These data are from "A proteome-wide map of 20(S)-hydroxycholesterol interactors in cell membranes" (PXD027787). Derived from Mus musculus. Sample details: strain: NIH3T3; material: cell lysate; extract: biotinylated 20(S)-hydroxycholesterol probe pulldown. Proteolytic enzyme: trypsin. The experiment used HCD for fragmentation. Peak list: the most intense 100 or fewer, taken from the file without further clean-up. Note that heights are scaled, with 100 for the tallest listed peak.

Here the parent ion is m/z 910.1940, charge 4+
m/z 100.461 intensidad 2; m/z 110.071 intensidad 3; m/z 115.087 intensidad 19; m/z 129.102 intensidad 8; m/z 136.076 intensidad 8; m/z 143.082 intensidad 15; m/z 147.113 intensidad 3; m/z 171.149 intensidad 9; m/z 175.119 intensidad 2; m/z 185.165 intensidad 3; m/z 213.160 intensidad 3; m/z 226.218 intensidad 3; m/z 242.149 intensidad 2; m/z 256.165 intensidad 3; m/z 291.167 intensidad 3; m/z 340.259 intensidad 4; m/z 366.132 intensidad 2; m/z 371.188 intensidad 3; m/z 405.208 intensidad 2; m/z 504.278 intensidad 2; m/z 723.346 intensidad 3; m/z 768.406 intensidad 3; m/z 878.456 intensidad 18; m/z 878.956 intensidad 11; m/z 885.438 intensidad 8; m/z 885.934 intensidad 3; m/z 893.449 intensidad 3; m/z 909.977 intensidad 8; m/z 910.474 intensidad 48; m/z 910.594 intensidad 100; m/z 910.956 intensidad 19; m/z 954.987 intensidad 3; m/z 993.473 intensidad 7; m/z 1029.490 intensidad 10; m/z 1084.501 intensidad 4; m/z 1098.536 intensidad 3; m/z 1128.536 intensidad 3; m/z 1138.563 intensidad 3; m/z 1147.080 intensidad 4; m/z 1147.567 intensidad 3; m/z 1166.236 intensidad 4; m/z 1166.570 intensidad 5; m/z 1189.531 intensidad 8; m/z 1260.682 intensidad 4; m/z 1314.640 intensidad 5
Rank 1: (carb)-VLDGM(ox)TVVHSIELQATDGHDRPLTDC(cam)TIVNSGK
Conf.: speculative
Next best: n/a
Neutral mass: 3636.747 Da
Fragment ions: 110.071 H immonium | 115.087 a1 | 129.102 y1-H2O | 143.082 b1 | 147.113 y1 | 185.165 IV-CO internal | 213.160 IV internal | 242.149 LQ internal | 256.165 b2 | 291.167 y3 | 371.188 b3 | 405.208 y4 | 504.278 y5 | 885.438 y16²⁺ | 885.934 y16²⁺+i | 993.473 y9 | 1084.501 y20-NH3²⁺ | 1098.536 b10 | 1314.640 b24-NH3²⁺